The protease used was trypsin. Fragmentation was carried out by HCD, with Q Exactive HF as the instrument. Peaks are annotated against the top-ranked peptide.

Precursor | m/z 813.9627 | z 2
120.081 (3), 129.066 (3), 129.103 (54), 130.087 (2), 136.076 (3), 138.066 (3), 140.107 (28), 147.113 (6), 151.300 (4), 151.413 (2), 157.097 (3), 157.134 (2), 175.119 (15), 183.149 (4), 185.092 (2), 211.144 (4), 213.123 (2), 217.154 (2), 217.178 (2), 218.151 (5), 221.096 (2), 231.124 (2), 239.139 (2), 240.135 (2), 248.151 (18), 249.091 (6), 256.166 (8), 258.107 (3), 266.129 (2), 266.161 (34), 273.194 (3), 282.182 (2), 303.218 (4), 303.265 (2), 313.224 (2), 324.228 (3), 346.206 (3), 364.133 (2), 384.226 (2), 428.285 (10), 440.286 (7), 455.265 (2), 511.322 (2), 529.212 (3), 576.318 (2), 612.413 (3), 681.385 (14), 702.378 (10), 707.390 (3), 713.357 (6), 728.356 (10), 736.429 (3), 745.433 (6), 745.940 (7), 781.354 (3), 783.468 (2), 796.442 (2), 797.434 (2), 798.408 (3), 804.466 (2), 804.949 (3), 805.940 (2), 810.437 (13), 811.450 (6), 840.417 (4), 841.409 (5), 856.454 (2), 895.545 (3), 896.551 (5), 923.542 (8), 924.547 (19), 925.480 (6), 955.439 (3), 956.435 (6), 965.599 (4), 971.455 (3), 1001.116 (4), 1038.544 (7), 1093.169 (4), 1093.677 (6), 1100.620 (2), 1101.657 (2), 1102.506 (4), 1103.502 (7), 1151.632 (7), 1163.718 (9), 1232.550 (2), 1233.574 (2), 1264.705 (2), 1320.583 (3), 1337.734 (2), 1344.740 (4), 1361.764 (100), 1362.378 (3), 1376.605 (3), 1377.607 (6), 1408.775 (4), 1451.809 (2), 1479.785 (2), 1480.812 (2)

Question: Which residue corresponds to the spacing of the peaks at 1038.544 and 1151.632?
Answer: The difference is 113.088, which corresponds to leucine or isoleucine (L/I), residue mass 113.084.

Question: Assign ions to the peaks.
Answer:
  175.119 y1+
  810.437 y6+
  1038.544 y8+
  1151.632 y9+
  576.318 y9++
  1264.705 y10+
  1361.764 y11+
  681.385 y11++
  745.433 y12++
  266.161 b2+
  1344.740 y11-NH3+
  736.429 y12-H2O++
  248.151 b2-H2O+
  324.228 int(PLL)
  136.076 imm. Y
  745.940 y12++ 13C

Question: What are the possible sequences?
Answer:
1. HKPLLIDMNKVYR | 99%

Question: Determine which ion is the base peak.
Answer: That's y11+ at m/z 1361.764, in other words the last 11 residues (PLLIDMNKVYR), charge 1+.

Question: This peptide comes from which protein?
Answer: Plectin (PLEC, Q15149), residues 337 to 349.

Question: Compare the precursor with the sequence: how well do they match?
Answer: The expected m/z is 813.9611, making the error +2.0 ppm.

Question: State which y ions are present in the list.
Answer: y1, y6, y8, y9, y10, y11 and y12.